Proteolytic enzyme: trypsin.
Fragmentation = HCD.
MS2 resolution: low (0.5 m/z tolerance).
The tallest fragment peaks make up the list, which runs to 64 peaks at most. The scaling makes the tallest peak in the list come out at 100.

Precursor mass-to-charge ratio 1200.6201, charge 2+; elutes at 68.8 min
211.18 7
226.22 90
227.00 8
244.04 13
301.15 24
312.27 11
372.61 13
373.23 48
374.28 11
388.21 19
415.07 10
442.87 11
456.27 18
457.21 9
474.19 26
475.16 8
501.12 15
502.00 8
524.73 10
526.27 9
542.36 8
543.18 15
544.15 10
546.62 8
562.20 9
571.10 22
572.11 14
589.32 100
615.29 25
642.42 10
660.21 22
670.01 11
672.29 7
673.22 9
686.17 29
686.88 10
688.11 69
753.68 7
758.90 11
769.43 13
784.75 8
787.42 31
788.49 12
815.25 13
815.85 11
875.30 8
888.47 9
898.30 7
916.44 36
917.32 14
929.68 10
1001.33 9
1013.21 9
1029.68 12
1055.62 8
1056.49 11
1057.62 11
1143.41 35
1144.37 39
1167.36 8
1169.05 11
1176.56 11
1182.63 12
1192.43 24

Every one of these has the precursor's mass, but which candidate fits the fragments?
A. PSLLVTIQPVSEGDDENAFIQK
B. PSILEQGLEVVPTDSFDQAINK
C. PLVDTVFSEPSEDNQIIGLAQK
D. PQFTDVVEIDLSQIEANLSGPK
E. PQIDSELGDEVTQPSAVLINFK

PQFTDVVEIDLSQIEANLSGPK (D). Totals of matched b and y ions: 1 for A, 2 for B, 5 for C, 19 for D and 2 for E.

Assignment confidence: very high
Annotation:
226.22	b2+ or y2-H2O+
244.04	y2+
301.15	y3+
373.23	b3+
374.28	b3+ iso1
388.21	y4+
456.27	b4-H2O+
474.19	b4+
475.16	b4+ iso1
501.12	y5+
571.10	b5-H2O+
589.32	b5+
615.29	y6+
660.21	a6+
686.17	y7+ or y13++
688.11	b6+
769.43	b7-H2O+
787.42	b7+
788.49	b7+ iso1
815.25	y8+
888.47	a8+
898.30	b8-H2O+
916.44	b8+
917.32	b8+ iso1
1029.68	b9+
1056.49	y10+
1143.41	y11+
1144.37	b10+